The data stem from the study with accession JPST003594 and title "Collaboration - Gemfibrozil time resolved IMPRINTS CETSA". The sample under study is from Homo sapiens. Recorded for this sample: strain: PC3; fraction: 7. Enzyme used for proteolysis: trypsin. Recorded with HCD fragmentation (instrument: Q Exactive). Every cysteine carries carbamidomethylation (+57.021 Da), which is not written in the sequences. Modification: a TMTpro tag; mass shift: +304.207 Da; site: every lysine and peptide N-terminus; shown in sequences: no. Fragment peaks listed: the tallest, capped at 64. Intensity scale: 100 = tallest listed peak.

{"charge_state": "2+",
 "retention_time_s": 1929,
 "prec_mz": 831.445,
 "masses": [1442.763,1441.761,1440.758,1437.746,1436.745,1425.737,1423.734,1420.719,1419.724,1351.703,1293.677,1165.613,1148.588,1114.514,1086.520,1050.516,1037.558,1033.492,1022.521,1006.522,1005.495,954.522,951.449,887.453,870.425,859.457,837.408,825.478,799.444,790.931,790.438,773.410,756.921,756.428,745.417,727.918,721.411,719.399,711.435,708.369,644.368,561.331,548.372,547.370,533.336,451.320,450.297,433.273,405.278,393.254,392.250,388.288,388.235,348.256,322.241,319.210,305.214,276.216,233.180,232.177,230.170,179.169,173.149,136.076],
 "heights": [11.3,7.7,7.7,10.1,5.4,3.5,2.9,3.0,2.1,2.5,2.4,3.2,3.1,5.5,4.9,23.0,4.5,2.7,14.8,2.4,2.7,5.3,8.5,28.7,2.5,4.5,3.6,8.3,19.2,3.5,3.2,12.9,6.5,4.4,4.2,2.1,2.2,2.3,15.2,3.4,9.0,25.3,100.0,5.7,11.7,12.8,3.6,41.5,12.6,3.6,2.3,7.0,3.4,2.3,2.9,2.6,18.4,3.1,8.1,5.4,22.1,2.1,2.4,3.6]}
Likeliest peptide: QQM[Oxidation]ENYPK
How sure: 99%
Competing matches: -
Modifications: oxidation on M3
Elemental formula: C60[13C]14H118N14[15N]4O22S
Matched intensity: 66%
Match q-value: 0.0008
Protein's organism: Homo sapiens
Neutral mass: 1660.875 Da
Residues whose order the peaks leave open: none
Annotation:
y1 451.320
y2 548.372
y3 711.435
y4 825.478
y5 954.522
b1 433.273
b2 561.331
b3 708.369
b4 837.408
b5 951.449
b6 1114.514
y6-CH4SO 1037.558
y7-CH4SO 1165.613
b3-CH4SO 644.368
b4-CH4SO 773.410
b5-CH4SO 887.453
b6-CH4SO 1050.516
a1 405.278
a2 533.336
a6 1086.520
p-CH4SO++ 799.444
Imm-Y 136.076
cleaved tag 305.214